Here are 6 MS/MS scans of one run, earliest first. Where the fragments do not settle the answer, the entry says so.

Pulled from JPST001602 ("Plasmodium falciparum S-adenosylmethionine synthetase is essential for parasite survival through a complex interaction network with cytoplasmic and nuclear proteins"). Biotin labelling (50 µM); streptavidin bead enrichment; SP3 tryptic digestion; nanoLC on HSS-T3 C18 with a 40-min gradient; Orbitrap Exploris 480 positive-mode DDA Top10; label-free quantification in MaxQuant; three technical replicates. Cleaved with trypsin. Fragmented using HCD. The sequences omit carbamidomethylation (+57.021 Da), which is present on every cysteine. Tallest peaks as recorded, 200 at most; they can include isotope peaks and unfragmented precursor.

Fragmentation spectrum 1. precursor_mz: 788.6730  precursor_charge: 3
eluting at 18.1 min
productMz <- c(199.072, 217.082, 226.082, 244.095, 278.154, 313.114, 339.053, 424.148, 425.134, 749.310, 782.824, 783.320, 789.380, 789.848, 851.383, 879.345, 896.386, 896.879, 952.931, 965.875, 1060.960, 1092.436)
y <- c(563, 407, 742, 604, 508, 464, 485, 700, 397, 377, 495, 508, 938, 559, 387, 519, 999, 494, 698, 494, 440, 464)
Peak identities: 199.07 (int(SE-H2O)) | 217.08 (int(SE)) | 226.08 (b2-H2O) | 244.10 (b2) | 278.15 (y2) | 313.11 (b3-H2O) | 782.82 (y13²⁺) | 783.32 (y13²⁺ 13C) | 896.39 (y15²⁺) | 952.93 (y16²⁺) | 1060.96 (y18²⁺) | 1092.44 (y9)
Sequence: ENSEINLDNDKENNNNNN[Deamidated]MK (less likely); else ENSEINLDNDKEN[Deamidated]NNNNNMK (less likely); else ENSEINLDNDKENNNN[Deamidated]NNMK (less likely); else ENSEINLDNDKENNN[Deamidated]NNNMK (less likely)
The doubt is over which residue is modified.
Measured neutral mass: 2362.997 Da

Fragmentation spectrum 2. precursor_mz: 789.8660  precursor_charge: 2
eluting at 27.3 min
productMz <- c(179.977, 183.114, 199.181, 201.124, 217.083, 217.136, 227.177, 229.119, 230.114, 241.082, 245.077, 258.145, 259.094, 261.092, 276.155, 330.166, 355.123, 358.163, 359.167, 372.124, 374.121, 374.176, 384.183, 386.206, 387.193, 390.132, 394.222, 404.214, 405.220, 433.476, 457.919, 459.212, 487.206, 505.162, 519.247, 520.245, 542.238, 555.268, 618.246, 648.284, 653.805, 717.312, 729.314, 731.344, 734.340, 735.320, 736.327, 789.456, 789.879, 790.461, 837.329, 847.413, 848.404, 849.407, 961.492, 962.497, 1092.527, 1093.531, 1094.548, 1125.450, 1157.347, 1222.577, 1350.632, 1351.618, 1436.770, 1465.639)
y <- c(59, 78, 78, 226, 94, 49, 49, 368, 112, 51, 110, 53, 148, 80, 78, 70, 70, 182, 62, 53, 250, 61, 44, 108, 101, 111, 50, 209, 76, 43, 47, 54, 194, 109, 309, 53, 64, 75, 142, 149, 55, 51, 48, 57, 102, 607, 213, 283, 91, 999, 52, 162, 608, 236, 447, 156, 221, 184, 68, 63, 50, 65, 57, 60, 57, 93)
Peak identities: 199.18 (int(LL-CO)) | 201.12 (a2) | 217.08 (int(SE)) | 227.18 (int(LL)) | 229.12 (b2) | 241.08 (int(EE-H2O)) | 245.08 (int(DE)) | 258.15 (y2-H2O) | 259.09 (int(EE)) | 261.09 (int(EM)) | 276.16 (y2) | 330.17 (a3) | 358.16 (b3) | 359.17 (b3 13C) | 372.12 (int(EEM-H2O)) | 374.12 (int(DEE)) | 374.18 (int(EML)) | 386.21 (y3-H2O) | 387.19 (y3-NH3) | 390.13 (int(EEM)) | 404.21 (y3) | 405.22 (y3 13C) | 459.21 (a4) | 487.21 (b4) | 505.16 (int(DEEM)) | 519.25 (y4) | 520.25 (y4 13C) | 618.25 (b5) | 648.28 (y5) | 717.31 (y6-H2O) | 735.32 (y6) | 736.33 (y6 13C) | 848.40 (y7) | 849.41 (y7 13C) | 961.49 (y8) | 962.50 (y8 13C) | 1092.53 (y9) | 1093.53 (y9 13C) | 1350.63 (y11) | 1465.64 (y12)
Sequence: LDEEMLLSEN[Deamidated]QEK (almost certain)
Intensity explained: 69%
Bonds covered: 11 of 12
Measured neutral mass: 1577.717 Da

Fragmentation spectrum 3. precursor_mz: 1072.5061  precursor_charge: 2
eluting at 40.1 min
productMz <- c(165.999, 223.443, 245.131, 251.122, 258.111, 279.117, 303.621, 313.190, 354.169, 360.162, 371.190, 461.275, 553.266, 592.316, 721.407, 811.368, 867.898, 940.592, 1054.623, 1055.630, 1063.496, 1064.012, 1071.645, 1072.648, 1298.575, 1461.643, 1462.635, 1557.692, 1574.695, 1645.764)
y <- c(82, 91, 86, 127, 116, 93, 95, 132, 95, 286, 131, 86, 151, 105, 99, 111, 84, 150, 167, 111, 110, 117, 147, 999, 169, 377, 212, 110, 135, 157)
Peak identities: 258.11 (b2) | 313.19 (int(LQA)) | 354.17 (b3-NH3) | 371.19 (b3) | 553.27 (b5-NH3) | 811.37 (y7) | 1063.50 (parent-H2O²⁺) | 1064.01 (parent-NH3²⁺) | 1298.58 (y11) | 1461.64 (y12) | 1462.64 (y12 13C) | 1557.69 (y13-NH3) | 1574.70 (y13) | 1645.76 (y14)
Sequence: QELQAIYNELMNYTN[Deamidated]GNK (less likely); else QELQAIYNELMN[Deamidated]YTNGNK (less likely); else QELQAIYNELMNYTNGN[Deamidated]K (less likely)
The doubt is over which residue is modified.
Measured neutral mass: 2142.998 Da

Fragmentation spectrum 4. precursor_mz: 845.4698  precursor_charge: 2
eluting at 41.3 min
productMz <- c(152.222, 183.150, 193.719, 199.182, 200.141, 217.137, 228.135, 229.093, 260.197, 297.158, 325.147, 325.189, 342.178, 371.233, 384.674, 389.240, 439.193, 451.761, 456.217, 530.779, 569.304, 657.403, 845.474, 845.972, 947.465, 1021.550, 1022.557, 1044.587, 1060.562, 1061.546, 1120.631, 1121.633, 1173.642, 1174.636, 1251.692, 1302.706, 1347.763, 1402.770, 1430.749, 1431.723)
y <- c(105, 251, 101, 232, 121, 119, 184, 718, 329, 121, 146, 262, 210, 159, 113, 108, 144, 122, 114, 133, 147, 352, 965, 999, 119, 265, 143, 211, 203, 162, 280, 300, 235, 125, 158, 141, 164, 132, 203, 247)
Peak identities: 200.14 (int(NI-CO)) | 228.14 (int(NI)) | 229.09 (b2) | 260.20 (y2) | 325.15 (b3-NH3) | 342.18 (b3) | 371.23 (y3-H2O) | 389.24 (y3) | 439.19 (b4-NH3) | 456.22 (b4) | 569.30 (b5) | 1021.55 (y9) | 1022.56 (y9 13C) | 1120.63 (y10) | 1121.63 (y10 13C) | 1347.76 (y12)
Sequence: NNINIVTFADVVEIK picked at isotope +1 (almost certain)
Intensity explained: 38%
Bonds covered: 7 of 14
Measured neutral mass: 1688.925 Da (M+1 peak)

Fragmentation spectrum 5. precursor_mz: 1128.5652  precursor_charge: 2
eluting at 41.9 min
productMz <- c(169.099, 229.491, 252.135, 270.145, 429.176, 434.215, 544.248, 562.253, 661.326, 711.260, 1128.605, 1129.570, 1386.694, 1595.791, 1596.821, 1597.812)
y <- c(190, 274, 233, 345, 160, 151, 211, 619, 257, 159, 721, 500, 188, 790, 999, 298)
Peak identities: 169.10 (b2) | 252.14 (b3-H2O) | 270.15 (b3) | 544.25 (b5-H2O) | 562.25 (b5) | 661.33 (b6) | 1595.79 (y14)
Sequence: PATYEVPLSLSLEELYSGCK (about even)
Measured neutral mass: 2255.116 Da

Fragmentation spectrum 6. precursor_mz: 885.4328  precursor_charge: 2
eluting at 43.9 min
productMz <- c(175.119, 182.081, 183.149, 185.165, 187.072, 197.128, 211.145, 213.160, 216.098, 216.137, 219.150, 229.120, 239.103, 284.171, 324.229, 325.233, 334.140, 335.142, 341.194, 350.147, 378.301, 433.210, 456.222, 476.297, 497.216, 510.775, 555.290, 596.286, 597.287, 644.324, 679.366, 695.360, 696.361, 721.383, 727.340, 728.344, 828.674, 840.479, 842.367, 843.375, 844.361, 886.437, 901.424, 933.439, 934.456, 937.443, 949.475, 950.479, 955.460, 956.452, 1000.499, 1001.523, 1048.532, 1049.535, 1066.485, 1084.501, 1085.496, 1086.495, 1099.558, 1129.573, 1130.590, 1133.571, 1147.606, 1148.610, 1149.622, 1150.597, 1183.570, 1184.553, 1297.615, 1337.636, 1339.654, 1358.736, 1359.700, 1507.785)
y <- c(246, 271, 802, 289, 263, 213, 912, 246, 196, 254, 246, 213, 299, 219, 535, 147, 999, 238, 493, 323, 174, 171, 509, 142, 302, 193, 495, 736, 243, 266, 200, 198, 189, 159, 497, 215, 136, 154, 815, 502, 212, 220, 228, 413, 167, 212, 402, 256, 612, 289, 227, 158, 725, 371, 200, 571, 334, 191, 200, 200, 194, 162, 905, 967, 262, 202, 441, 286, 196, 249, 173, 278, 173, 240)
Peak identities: 182.08 (y1) | 187.07 (b2) | 239.10 (y2) | 334.14 (b3) | 335.14 (b3 13C) | 433.21 (b4) | 933.44 (y8) | 934.46 (b9) | 1133.57 (y10) | 1337.64 (y12)
Sequence: ADFVGFSIPDHFVVGY (highly likely)
Intensity explained: 13%
Bonds covered: 8 of 15
Measured neutral mass: 1768.851 Da
Peptide ends: one end was not made by the enzyme